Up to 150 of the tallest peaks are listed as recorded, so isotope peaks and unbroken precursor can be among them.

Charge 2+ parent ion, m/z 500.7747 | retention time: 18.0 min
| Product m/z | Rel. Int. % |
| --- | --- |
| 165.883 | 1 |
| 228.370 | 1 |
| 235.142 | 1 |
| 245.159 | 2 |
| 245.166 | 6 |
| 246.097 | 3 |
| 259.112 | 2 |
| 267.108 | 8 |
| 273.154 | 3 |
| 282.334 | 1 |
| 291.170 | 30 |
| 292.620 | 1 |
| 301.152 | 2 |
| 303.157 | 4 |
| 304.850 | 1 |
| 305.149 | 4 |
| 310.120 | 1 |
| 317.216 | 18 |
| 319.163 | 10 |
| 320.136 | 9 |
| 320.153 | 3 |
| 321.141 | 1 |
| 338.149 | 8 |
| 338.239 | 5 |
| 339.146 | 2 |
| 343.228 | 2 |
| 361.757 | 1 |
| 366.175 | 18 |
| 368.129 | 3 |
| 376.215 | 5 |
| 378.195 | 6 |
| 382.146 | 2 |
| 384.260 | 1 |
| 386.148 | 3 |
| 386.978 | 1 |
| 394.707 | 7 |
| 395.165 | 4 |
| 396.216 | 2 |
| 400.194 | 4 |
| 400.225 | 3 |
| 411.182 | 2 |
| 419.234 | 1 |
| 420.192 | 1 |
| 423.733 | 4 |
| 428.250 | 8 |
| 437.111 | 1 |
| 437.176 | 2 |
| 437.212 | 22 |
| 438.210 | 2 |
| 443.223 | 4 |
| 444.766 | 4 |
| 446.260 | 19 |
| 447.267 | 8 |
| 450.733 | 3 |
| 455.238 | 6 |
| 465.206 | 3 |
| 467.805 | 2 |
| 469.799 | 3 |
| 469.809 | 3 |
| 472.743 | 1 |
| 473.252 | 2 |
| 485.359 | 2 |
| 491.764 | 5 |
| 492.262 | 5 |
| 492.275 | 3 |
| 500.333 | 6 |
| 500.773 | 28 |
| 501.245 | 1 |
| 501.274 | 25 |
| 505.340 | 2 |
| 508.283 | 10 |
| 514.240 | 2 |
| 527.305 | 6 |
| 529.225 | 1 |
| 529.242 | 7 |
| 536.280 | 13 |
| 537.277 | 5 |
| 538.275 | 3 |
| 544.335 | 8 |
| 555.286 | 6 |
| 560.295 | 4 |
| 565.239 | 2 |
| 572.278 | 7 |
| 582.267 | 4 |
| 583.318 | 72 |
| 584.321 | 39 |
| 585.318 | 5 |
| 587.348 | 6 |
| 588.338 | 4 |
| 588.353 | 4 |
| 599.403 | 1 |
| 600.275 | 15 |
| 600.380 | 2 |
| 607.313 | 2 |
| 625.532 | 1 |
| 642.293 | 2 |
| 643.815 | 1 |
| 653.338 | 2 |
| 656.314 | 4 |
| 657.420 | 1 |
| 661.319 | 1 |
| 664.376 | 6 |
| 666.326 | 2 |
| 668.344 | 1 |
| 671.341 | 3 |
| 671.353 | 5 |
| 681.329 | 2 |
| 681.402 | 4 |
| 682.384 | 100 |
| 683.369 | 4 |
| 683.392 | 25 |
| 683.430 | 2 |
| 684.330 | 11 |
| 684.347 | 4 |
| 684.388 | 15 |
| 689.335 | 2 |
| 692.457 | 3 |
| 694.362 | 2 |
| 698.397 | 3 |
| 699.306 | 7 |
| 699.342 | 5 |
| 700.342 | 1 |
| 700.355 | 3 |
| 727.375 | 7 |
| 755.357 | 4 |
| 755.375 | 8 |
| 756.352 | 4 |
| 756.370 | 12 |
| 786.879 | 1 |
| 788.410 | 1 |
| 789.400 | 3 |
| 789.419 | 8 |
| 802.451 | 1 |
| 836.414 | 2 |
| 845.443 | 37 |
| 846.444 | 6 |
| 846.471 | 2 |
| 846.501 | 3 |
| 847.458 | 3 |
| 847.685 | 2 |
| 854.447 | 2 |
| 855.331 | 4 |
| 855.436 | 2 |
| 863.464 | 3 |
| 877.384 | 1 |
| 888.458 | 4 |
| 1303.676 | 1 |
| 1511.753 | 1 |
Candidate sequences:
  (ac)-LYVHEAVK 0.80
  none of these 0.20
Observed mass: 999.535 Da
Peak labels: [(267.108, "int. HE"), (291.170, "a2+"), (301.152, "b2-H2O+"), (317.216, "y3+"), (319.163, "b2+"), (366.175, "int. VHE"), (378.195, "b6++"), (400.194, "int. YVH"), (400.225, "b3-H2O+"), (428.250, "y4-H2O+"), (437.212, "int. VHEA"), (446.260, "y4+"), (447.267, "y4+ 13C"), (491.764, "precursor-H2O++"), (492.262, "precursor-NH3++"), (500.773, "precursor++"), (501.274, "precursor++ 13C"), (555.286, "b4+"), (583.318, "y5+"), (584.321, "y5+ 13C"), (664.376, "y6-H2O+"), (666.326, "b5-H2O+"), (682.384, "y6+"), (683.392, "y6+ 13C"), (684.330, "b5+"), (727.375, "a6+"), (755.375, "b6+"), (836.414, "b7-H2O+"), (845.443, "y7+"), (846.444, "y7+ 13C"), (854.447, "b7+")]

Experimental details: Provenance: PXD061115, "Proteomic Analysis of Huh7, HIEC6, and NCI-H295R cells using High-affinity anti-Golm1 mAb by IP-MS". Source species: Homo sapiens. Experimental condition: strain: HIEC-6; treatment: control IgG pull-down; extract: immunoprecipitation. Cleaved with trypsin. Note that the instrument was Bruker Daltonics timsTOF series.